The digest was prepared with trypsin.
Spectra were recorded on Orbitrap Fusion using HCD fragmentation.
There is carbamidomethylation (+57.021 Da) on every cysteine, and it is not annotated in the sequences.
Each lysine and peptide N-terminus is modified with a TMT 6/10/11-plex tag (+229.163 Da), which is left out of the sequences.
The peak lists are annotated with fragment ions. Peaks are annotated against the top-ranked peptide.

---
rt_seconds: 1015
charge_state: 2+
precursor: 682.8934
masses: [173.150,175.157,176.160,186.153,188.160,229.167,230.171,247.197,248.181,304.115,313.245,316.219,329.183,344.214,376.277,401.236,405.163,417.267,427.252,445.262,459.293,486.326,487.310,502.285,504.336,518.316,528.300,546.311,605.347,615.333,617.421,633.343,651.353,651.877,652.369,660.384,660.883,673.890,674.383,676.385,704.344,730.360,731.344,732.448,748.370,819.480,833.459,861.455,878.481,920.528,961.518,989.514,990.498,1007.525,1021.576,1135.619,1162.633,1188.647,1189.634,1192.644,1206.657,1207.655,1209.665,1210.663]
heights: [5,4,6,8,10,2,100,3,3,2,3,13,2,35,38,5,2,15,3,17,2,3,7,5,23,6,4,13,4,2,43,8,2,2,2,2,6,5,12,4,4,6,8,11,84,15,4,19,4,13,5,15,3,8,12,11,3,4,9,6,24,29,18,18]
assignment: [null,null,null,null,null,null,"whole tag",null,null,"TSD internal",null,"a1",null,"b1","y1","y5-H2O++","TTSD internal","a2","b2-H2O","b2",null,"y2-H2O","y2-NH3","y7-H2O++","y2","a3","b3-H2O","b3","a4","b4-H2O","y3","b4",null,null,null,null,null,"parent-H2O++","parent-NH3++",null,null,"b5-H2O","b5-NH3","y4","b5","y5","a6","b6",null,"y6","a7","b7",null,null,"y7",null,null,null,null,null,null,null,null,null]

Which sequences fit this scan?
- NTTSDLQK, confident, 99%